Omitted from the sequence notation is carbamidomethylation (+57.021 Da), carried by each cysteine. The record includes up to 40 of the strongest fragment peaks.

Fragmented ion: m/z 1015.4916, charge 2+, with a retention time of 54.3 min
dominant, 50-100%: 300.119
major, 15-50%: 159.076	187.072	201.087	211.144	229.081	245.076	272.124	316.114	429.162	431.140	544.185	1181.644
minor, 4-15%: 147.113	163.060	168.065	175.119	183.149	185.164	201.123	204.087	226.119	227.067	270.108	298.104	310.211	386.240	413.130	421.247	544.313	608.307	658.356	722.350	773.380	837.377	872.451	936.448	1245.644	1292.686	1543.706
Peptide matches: {"[+42.0106]-ADAEDIQPLVVDNGTGM[+15.9949]VK": "very high"}
Modified residues: acetylation on the N-terminus and oxidation on M17
Bond coverage: 10 of 18
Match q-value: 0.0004
Ions assigned:
147.113: y1 +K
608.307: y6
722.350: y7 +N
837.377: y8 +D
936.448: y9 +V
1245.644: y12 +PLV
229.081: b2 +[+42.0106]-AD
300.119: b3 +A
429.162: b4 +E
544.185: b5 +D
386.240: y4-64
544.313: y6-64
658.356: y7-64
773.380: y8-64
872.451: y9-64
1181.644: y12-64
201.087: a2
272.124: a3
159.076: internal-GT
183.149: internal-PL-28
187.072: internal-DA
211.144: internal-PL
226.119: internal-QP
227.067: internal-ED-18
245.076: internal-ED
298.104: internal-DAE-18
310.211: internal-PLV
316.114: internal-DAE
431.140: internal-DAED

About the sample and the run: Protease for the digest: trypsin. Ions fragmented via HCD.